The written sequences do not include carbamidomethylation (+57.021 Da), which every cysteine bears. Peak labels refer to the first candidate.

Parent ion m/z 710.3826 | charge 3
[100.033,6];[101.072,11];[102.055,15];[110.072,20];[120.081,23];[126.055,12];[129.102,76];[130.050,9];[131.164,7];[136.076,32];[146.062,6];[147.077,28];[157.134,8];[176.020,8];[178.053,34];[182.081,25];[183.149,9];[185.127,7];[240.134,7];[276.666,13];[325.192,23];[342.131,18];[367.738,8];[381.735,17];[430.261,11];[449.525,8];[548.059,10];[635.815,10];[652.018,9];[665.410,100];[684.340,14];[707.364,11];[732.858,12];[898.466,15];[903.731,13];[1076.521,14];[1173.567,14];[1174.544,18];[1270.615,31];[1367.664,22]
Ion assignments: y1+ +Y (182.08), y10+ (1076.52), y11+ +P (1173.57), y12+ +P (1270.62), y12++ (635.82), y13+ +P (1367.66), y13++ (684.34), y14++ +P (732.86), b5++ (276.67), b6+ +L (665.41), b7++ +P (381.74), b8++ +P (430.26), imm(Y) (136.08)
Candidate: ARNLPLPPPPPPRGGDLMAY
Chance of being right: 90%
Formula: C97H153N27O25S
Calculated mass: 2128.1252 Da
Share of listed intensity explained: 43%
Backbone bonds with an ion: 7 of 19
Protein: Heterogeneous nuclear ribonucleoprotein K (Hnrnpk, P61979)
Protein positions: 304-323
Protein's organism: Mus musculus

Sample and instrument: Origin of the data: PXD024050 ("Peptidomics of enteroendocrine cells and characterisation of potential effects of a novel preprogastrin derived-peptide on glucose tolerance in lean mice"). Sample source (organism): Mus musculus. These peptides were analyzed without prior protease digestion. Run on Q Exactive.